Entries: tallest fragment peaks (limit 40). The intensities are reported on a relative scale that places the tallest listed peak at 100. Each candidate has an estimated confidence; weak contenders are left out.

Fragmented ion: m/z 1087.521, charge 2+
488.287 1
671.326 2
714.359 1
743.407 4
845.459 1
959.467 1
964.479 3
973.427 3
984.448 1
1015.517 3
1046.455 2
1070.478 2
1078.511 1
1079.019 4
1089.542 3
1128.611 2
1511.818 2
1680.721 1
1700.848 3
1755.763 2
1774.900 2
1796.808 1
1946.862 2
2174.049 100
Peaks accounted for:
- 488.287: y4
- 743.407: y7 +PSA
- 1015.517: y10 +GNT
- 1128.611: y11 +L
- 671.326: b6
- 1046.455: b9 +C(+57.02)NT
- 1078.511: precursor-H2O++
- 1079.019: precursor-NH3++
- 2174.049: precursor
Putative IDs:
* EALDEIC(+57.02)NTLGNTPSAAEIR (90%)
Modifications: carbamidomethylation on C7 | Elemental formula: C89H148N26O35S | Intensity explained: 81% | Bond coverage: 5 of 19 | Neutral mass: 2173.027 Da

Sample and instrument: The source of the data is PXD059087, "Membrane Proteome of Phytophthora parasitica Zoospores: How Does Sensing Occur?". The origin of the sample is Phytophthora nicotianae. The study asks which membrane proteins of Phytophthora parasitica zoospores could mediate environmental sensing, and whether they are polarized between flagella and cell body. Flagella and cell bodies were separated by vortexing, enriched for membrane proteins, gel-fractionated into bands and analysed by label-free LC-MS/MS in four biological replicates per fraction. The digesting enzyme was trypsin. Instrument used: timsTOF Pro.